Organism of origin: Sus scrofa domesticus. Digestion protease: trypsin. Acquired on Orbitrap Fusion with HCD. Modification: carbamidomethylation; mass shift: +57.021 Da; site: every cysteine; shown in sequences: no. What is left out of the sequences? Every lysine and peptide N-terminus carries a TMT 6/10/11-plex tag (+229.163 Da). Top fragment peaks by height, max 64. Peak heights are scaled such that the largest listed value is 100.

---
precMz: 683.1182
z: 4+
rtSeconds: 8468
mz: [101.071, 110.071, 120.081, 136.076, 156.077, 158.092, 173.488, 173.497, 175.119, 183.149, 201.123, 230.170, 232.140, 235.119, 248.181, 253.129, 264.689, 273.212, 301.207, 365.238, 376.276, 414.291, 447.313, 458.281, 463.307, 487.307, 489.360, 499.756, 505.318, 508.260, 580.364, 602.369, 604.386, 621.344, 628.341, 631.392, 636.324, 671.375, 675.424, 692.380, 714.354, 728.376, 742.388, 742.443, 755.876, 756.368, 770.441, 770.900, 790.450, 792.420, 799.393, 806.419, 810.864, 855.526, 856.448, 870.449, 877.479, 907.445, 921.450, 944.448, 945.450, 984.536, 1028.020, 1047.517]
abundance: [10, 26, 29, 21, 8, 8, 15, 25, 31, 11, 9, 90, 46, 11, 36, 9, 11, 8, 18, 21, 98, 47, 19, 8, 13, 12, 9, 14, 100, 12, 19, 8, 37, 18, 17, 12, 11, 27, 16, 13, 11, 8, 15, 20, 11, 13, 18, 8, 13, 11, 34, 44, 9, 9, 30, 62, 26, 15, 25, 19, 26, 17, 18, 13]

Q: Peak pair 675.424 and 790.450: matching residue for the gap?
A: Observed difference: 115.026. Matching residue: aspartate (D). Residue mass: 115.027.

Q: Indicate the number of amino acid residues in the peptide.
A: Length: 20 residues.

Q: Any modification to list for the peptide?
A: None to report.

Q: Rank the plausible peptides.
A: ALPCVVDVRDEQQISDAVEK (99%)

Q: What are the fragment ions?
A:
- immonium Q, 101.071
- internal IS, 201.123
- tag ion, 230.170
- a_1, 273.212
- b_1, 301.207
- y_1, 376.276
- b_2, 414.291
- y_2-H2O, 487.307
- y_2, 505.318
- y_3, 604.386
- b_4, 671.375
- y_4, 675.424
- b_11++, 742.388
- a_5, 742.443
- b_5, 770.441
- y_5, 790.450
- b_12++, 806.419
- b_13++, 870.449
- y_6, 877.479
- b_7, 984.536
- b_16++, 1028.020

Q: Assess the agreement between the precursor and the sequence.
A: We calculate m/z 683.1191, so the error is -1.3 ppm.

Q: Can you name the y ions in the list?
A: y1, y2, y3, y4, y5 and y6.